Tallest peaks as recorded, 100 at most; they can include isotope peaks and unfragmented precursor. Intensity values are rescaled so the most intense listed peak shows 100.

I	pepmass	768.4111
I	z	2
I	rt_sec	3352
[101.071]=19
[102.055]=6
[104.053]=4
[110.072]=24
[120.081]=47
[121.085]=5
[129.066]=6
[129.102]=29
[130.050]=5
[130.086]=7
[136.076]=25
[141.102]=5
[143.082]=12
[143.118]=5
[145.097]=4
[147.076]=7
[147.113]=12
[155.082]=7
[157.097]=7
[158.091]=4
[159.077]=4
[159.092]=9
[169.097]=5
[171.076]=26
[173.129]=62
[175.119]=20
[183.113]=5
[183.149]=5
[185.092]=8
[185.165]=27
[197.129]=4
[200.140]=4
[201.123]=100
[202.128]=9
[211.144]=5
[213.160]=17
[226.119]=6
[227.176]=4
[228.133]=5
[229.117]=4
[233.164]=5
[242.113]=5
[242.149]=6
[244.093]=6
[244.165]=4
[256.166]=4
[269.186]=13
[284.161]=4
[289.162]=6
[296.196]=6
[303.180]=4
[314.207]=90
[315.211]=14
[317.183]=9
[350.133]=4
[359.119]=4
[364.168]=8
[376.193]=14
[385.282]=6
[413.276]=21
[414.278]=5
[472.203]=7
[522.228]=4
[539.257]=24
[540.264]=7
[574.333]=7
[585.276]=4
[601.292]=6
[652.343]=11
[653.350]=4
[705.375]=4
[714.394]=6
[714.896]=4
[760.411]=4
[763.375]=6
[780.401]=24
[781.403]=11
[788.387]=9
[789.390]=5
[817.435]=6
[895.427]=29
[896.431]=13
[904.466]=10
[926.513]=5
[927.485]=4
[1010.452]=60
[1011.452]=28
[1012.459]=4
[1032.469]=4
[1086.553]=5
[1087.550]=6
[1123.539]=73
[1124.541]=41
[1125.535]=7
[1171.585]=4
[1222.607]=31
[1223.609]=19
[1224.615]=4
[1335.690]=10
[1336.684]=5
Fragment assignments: 175.119 -> y1 +R | 289.162 -> y3 +GG | 376.193 -> y4 +S | 539.257 -> y5 +Y | 652.343 -> y6 +I | 780.401 -> y7 +Q | 895.427 -> y8 +D | 1010.452 -> y9 +D | 1123.539 -> y10 +I | 1222.607 -> y11 +V | 1335.690 -> y12 +L | 201.123 -> b2 +SL | 314.207 -> b3 +L | 413.276 -> b4 +V | 158.091 -> y1-NH3 | 522.228 -> y5-NH3 | 763.375 -> y7-NH3 | 183.113 -> b2-H2O | 296.196 -> b3-H2O | 173.129 -> a2 | 385.282 -> a4 | 185.165 -> internal LV-CO | 213.160 -> internal LV | 227.176 -> internal LL | 229.117 -> internal ID | 242.149 -> internal QI | 244.093 -> internal DQ | 359.119 -> internal DDQ | 472.203 -> internal IDDQ | 101.071 -> imm(Q) | 136.076 -> imm(Y) | 202.128 -> b2 13C | 315.211 -> b3 13C | 414.278 -> b4 13C | 540.264 -> y5 13C | 653.350 -> y6 13C | 781.403 -> y7 13C | 896.431 -> y8 13C | 1011.452 -> y9 13C | 1012.459 -> y9 13C2 | 1124.541 -> y10 13C | 1125.535 -> y10 13C2 | 1223.609 -> y11 13C | 1224.615 -> y11 13C2 | 1336.684 -> y12 13C
Leading candidate: SLLVIDDQIYSGGR (99%)
PTMs: none; Precursor mass error: +5.5 ppm; Cleavages seen: 11 of 13; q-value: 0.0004; From protein: Lethal (3) 72Dn, isoform B (l(3)72Dn, M9PFG1); Taxon: Drosophila melanogaster; Neutral mass: 1534.808 Da; Residues whose order the peaks leave open: S1-L2

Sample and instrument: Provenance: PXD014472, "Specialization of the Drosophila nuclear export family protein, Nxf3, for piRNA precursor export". Sample source (organism): Drosophila melanogaster. Ovaries from about 100 w1118 flies lysed in RIPA buffer, Nxf3 immunoprecipitated with an antibody on protein A/G magnetic beads, trypsin-digested on beads, analysed on a Q Exactive HF and searched with SequestHT in Proteome Discoverer 2.2. Sample details: strain: w1118; material: ovary; genotype: wild type (control); time: 3-5 days old; treatment: Nxf3 immunoprecipitation; extract: anti-Nxf3 immunoprecipitate, on-bead trypsin digest. Protein digestion was performed with trypsin. Instrument used: Q Exactive HF. Fragmentation used: HCD.